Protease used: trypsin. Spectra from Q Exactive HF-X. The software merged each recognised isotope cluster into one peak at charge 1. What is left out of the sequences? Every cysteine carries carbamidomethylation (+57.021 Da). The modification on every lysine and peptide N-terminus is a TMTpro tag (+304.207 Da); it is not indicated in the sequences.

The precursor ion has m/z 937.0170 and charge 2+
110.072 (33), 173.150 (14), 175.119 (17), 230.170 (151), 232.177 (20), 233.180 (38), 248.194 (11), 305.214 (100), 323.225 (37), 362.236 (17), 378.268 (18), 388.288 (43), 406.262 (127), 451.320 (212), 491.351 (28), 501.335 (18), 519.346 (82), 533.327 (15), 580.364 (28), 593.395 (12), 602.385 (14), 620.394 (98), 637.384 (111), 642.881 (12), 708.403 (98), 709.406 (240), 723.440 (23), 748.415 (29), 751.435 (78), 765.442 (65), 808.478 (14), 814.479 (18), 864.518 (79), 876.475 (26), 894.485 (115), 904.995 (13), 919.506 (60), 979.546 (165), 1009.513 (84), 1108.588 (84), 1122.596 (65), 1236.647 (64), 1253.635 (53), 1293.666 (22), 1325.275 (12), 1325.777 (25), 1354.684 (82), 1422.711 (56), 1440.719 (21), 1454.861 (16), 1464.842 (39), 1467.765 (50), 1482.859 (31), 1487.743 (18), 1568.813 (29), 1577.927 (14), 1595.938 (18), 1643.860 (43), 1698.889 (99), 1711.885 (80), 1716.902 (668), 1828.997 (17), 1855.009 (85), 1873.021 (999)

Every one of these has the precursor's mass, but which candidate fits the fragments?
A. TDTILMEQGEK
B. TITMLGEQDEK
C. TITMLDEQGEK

Result: C, TITMLDEQGEK.

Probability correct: 0.99
Peak annotations: cleaved tag = 305.214 | a_1 = 378.268 | b_1 = 406.262 | y_1 = 451.320 | a_2 = 491.351 | b_2-H2O = 501.335 | b_2 = 519.346 | y_2 = 580.364 | b_3-H2O = 602.385 | b_3 = 620.394 | y_3 = 637.384 | a_4 = 723.440 | y_4-NH3 = 748.415 | b_4 = 751.435 | y_4 = 765.442 | b_5 = 864.518 | y_5-H2O = 876.475 | y_5 = 894.485 | b_6 = 979.546 | y_6 = 1009.513 | b_7 = 1108.588 | y_7 = 1122.596 | b_8 = 1236.647 | y_8 = 1253.635 | b_9 = 1293.666 | y_9 = 1354.684 | b_10 = 1422.711 | y_10 = 1467.765 | p = 1873.021